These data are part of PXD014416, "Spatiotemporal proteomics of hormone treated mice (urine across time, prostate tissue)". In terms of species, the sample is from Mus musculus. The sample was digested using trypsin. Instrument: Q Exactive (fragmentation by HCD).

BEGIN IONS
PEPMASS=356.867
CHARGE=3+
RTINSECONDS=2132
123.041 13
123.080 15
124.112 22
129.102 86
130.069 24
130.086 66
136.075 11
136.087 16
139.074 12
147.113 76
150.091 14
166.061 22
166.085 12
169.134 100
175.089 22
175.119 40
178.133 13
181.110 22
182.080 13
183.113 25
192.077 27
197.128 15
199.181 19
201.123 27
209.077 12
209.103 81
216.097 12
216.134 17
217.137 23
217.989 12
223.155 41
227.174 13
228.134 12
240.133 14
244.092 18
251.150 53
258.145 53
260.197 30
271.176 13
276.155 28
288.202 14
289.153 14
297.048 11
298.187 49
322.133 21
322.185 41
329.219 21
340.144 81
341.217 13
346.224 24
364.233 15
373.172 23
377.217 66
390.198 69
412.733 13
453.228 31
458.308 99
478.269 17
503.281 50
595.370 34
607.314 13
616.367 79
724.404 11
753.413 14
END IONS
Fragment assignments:
129.102 y1-H2O
130.069 y2-NH3++
130.086 y1-NH3
147.113 y1
217.137 a2
258.145 y2-H2O
276.155 y2
322.185 AHL internal
340.144 MAH internal
341.217 LIN internal
364.233 HLI internal
373.172 y3-NH3
377.217 y6++
390.198 y3
412.733 y7++
453.228 b4
503.281 y4
616.367 y5
Best candidate: LMAHLINEK - 99%
PTMs: none
Monoisotopic mass: 1067.5798 Da
Cleavages seen: 7 of 8
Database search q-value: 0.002
Measured neutral mass: 1067.579 Da